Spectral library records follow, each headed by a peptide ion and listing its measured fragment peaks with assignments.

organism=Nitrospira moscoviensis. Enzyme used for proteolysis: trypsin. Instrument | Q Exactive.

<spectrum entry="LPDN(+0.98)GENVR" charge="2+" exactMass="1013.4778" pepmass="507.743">
<peak_mz>71.069 72.075 72.081 72.182 72.200 72.207 84.044 84.081 86.096 88.039 98.060 112.086 115.086 116.070 122.753 126.054 129.102 130.086 141.101 144.027 147.112 155.153 157.109 158.091 169.891 175.118 183.148 185.091 211.142 213.085 214.116 217.078 231.096 252.378 256.127 257.159 274.185 326.168 328.112 344.179 371.200 385.138 388.227 420.988 441.194 442.196 451.201 470.386 472.312 515.206 517.268 574.290 628.211 643.310 671.303 672.298 689.316 758.333 786.335 787.329 788.314 804.343 836.246 901.394</peak_mz>
<rel>7.2 5.6 7.2 1.2 1.4 2.7 1.3 2.5 90.8 3.2 4.6 2.7 1.3 1.9 1.1 4.7 3.8 1.6 4.0 1.1 2.8 1.1 1.7 2.0 1.2 20.0 26.1 33.5 12.3 50.1 1.2 1.2 8.0 1.0 1.6 2.1 4.0 4.8 20.6 2.8 2.8 1.2 12.3 2.2 3.2 16.0 84.3 1.5 1.4 1.5 4.0 62.5 1.5 8.8 5.4 5.4 93.1 1.5 7.2 6.5 2.3 100.0 2.0 14.8</rel>
<assignment>"" "" "imm(V)" "" "" "" "imm(E-H2O)" "" "imm(L/I)" "imm(D)" "" "imm(R-NH3)" "" "" "" "" "" "" "" "" "" "" "y1-H2O+" "y1-NH3+" "" "y1+" "a2+" "internal-PD-CO" "b2+" "internal-PD" "internal-NV" "" "" "" "" "y2-NH3+" "y2+" "b3+" "internal-PDN(+0.98)" "" "y3-NH3+" "" "y3+" "" "b4+" "y8-H2O++" "y8++" "" "" "" "y4+" "y5+" "" "" "y6-H2O+" "" "y6+" "" "y7-H2O+" "" "" "y7+" "" "y8+"</assignment>
</spectrum>
Posterior probability: 99%

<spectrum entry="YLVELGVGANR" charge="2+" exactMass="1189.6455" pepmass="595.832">
<peak_mz>84.045 84.082 86.097 87.056 88.040 101.072 102.056 103.022 104.054 109.102 110.072 112.088 115.087 120.081 123.081 129.103 130.087 136.076 143.118 147.113 157.134 169.134 171.114 171.150 175.119 183.114 183.150 185.165 197.129 199.145 201.124 204.135 207.114 209.091 213.160 226.120 228.134 229.118 249.160 255.146 258.146 272.172 277.155 301.188 341.229 342.202 357.068 417.222 516.295 533.285 558.343 573.312 588.274 632.353 645.331 686.397 760.358 794.453 802.464 815.440 889.490 914.509 990.538 1017.574</peak_mz>
<rel>12.9 32.0 100.0 6.9 5.6 10.3 8.7 10.9 8.5 4.1 20.0 4.4 4.6 15.2 8.9 45.5 9.5 65.1 6.3 14.6 5.2 4.7 4.4 31.8 25.5 4.2 5.2 6.4 5.3 14.9 14.5 4.7 4.1 4.0 4.9 4.9 3.9 13.0 52.2 9.4 4.3 6.1 40.3 9.7 3.9 3.9 3.9 13.5 4.2 10.8 4.1 30.6 5.0 8.5 4.8 21.3 3.9 4.5 5.7 21.1 6.4 20.4 12.8 4.0</rel>
<assignment>"imm(E-H2O)" "" "imm(L/I)" "imm(N)" "" "" "imm(E)" "" "" "" "" "imm(R-NH3)" "" "" "" "" "" "imm(Y)" "internal-LG-CO" "" "" "" "internal-LG" "" "y1+" "" "" "internal-LV-CO" "" "" "internal-VE-CO" "" "" "" "internal-LV" "" "internal-VGA" "internal-VE" "a2+" "" "" "" "b2+" "" "" "internal-LVE" "" "y4+" "y5+" "" "" "y6+" "" "" "" "y7+" "" "" "" "y8+" "" "y9+" "" ""</assignment>
</spectrum>
Posterior probability: 99%